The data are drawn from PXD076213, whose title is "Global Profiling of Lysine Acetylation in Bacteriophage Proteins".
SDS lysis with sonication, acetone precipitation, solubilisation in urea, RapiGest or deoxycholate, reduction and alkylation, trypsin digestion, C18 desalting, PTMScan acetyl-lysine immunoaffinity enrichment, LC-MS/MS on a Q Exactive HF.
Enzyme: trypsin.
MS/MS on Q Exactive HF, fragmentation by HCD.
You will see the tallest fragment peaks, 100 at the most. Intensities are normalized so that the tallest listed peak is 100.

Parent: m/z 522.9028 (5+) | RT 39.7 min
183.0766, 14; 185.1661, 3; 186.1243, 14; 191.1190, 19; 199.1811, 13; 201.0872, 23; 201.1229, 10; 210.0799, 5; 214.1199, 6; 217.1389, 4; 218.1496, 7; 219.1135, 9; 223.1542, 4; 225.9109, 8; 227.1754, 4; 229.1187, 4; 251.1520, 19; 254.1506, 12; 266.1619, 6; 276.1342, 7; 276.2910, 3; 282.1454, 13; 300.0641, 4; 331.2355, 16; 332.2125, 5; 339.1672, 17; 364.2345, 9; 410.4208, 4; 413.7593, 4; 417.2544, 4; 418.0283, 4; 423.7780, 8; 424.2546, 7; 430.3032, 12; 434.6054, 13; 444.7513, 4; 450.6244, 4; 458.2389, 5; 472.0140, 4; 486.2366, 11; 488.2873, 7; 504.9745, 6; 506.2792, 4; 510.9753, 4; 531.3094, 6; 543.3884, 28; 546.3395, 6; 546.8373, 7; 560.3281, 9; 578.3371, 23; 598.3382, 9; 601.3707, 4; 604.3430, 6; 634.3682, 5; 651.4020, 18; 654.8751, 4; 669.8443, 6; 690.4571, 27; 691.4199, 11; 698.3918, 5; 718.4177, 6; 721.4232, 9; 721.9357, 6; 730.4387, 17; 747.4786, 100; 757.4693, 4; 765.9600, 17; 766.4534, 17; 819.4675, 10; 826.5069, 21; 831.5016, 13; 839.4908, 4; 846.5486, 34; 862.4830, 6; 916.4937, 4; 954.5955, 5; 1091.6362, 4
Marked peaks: 218.1496: y2; 331.2355: y3; 531.3094: y5; 266.1619: y5++; 826.5069: y8; 413.7593: y8++; 954.5955: y9; 546.3395: y10++; 651.4020: y12++; 434.6054: y12+++; 730.4387: y14++; 765.9600: y15++; 510.9753: y15+++; 839.4908: y16++; 251.1520: b2; 364.2345: b3; 578.3371: b5; 691.4199: b6; 862.4830: b8; 201.1229: y2-NH3; 721.4232: y14-H2O++; 721.9357: y14-NH3++; 560.3281: b5-H2O; 916.4937: b9-NH3; 223.1542: a2; 276.1342: int. GAF; 546.8373: y10++ iso1
Assignment: LHLVDLNGAFAGTPIHKPVVEAIAK 99%
Mods: none
Chemical formula: C121H196N32O32
Mass error: +3.2 ppm
Matched intensity: 33%
Cleavages seen: 15 of 24
Probably mixed in: EAVGFLVAIK/2 at m/z 523.82, with 201.0872: b2; 430.3032: y4; 543.3884: y5; 690.4571: y6; 747.4786: y7; 846.5486: y8